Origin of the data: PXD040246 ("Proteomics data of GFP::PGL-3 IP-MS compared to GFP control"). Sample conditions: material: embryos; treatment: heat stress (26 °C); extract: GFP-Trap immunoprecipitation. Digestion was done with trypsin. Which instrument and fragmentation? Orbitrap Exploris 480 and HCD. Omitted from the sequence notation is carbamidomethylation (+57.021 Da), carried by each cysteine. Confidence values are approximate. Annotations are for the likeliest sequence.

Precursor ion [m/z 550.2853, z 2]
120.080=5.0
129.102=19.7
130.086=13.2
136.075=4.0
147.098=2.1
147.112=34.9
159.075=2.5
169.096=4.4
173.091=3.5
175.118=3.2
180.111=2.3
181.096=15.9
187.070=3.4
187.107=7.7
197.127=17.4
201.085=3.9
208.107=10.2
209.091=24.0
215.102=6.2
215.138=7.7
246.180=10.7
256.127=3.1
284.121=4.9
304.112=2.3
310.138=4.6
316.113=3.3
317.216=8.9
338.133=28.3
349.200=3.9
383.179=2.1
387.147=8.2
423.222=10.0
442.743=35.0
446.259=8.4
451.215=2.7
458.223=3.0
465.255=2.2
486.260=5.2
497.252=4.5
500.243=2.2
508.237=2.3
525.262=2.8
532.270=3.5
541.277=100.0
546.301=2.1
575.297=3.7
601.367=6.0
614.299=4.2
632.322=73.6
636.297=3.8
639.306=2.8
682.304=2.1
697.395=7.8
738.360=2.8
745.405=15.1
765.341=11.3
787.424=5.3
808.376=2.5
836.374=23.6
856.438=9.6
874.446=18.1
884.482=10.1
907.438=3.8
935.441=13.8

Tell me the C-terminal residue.
Lysine, written K.

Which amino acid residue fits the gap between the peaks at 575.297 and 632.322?
Here the gap is 57.025, a match for glycine (G) with its residue mass of 57.021.

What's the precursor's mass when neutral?
The calculation (m/z − 1.00728) × 2 returns 1098.556 Da.

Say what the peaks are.
precursor-H2O²⁺	541.277
y6	632.322
y1	147.112
b3-NH3	338.133
b2-NH3	209.091
b8-H2O	836.374
y1-H2O	129.102
y8	874.446
y7	745.405
b9-H2O	935.441
y1-NH3	130.086
b7-H2O	765.341
y2	246.180
b2-H2O	208.107
y8-H2O	856.438
y3	317.216
y4	446.259
int. GEEA	387.147
int. EA	201.085
b6-H2O	636.297
y5	575.297
int. EA-CO	173.091
int. GE	187.070
int. GEE	316.113
b5	525.262
b4-NH3	451.215
int. GE-CO	159.075
b5-NH3	508.237

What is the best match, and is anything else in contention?
QPEIGEEAVK [99%]